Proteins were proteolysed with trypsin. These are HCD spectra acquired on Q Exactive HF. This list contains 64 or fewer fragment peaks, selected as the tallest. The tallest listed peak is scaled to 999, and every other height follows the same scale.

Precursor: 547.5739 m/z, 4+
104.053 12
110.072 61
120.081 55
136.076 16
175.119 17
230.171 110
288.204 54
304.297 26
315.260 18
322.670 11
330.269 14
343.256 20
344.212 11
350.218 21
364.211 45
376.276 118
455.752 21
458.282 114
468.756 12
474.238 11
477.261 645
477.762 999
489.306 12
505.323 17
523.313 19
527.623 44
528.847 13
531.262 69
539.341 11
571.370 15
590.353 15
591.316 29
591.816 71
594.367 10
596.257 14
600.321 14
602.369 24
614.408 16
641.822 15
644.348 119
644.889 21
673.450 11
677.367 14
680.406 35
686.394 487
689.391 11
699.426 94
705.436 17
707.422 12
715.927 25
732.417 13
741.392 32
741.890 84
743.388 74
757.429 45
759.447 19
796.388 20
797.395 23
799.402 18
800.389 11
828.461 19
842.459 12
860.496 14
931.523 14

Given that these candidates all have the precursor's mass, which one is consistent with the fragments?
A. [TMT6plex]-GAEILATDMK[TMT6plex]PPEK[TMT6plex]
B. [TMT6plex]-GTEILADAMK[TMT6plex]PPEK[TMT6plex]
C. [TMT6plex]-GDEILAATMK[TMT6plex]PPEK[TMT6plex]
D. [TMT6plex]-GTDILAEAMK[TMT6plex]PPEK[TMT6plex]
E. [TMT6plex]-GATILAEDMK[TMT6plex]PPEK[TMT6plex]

(C)
Matched b and y ions stand at 7 for A, 7 for B, 14 for C, 7 for D and 7 for E.

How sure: 99%
Peak labels: M immonium = 104.053, intact tag = 230.171, y4++ = 350.218, y1 = 376.276, y2 = 505.323, y5++ = 528.847, b3 = 531.262, y6++ = 594.367, y3 = 602.369, b4 = 644.348, y7++ = 644.889, y8++ = 680.406, y4 = 699.426, y9-NH3++ = 707.422, y9++ = 715.927, b5 = 757.429, b6 = 828.461